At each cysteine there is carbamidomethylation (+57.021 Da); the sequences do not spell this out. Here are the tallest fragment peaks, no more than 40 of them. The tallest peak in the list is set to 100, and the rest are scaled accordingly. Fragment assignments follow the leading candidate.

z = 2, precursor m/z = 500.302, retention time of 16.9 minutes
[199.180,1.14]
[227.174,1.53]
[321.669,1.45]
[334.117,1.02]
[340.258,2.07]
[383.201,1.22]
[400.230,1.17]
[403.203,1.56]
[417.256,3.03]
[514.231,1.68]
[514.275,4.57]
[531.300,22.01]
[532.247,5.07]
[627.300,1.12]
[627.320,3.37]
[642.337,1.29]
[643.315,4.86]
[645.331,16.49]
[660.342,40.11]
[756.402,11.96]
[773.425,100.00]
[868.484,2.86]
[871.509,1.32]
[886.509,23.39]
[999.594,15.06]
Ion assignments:
mz,ion
417.256,y3 +NRK
531.300,y4 +N
660.342,y5 +E
773.425,y6 +L
886.509,y7 +I
227.174,b2 +II
340.258,b3 +L
400.230,y3-NH3
514.275,y4-NH3
642.337,y5-H2O
643.315,y5-NH3
321.669,y5-H2O^2
756.402,y6-NH3
199.180,a2
999.594,precursor
Peptide: IILENNRK
Confidence in the match: near certain
Alternative assignments: none found
Formula: C43H78N14O13
Intensity explained: 87%
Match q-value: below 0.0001
Protein match: Glycine--tRNA ligase beta subunit (glyS, A0A0H3C804)
Position in protein: 479-486
Protein's organism: Caulobacter vibrioides

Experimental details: Sample source (organism): Caulobacter vibrioides NA1000. Sample details: strain: NA1000; material: whole cells. The digesting enzyme was trypsin. Data were collected on timsTOF Pro.